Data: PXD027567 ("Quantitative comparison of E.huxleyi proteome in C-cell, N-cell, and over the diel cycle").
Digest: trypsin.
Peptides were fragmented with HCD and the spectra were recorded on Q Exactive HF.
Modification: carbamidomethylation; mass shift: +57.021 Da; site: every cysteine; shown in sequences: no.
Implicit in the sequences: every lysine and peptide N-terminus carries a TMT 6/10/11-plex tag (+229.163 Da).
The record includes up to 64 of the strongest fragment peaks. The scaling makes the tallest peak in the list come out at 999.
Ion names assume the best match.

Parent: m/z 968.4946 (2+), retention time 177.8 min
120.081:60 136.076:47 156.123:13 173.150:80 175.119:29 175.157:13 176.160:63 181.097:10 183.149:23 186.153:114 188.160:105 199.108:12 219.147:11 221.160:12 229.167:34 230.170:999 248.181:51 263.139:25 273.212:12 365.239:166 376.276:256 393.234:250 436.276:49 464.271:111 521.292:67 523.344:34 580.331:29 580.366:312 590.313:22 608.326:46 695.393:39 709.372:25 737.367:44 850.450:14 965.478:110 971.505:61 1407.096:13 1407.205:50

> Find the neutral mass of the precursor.
1934.975 Da [(m/z − 1.00728) × 2].

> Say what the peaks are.
y1 376.276
y2 523.344
y3 580.366
y4 695.393
y6 971.505
b1 393.234
b2 464.271
b3 521.292
b4 608.326
b5 737.367
b6 850.450
b7 965.478
b4-H2O 590.313
a1 365.239
a2 436.276
a4 580.331
a5 709.372
imm F 120.081
imm Y 136.076
cleaved tag 230.170

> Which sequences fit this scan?
1. YAGSELDFEDGFK, very strong

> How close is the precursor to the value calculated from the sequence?
Error +4.1 ppm vs. calculated m/z 968.4907.

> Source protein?
Chaperonin 10 (EHUX00137_LOCUS1152, A0A7S3RER4), residues 225 to 237; number of other genes with the same peptide: 1.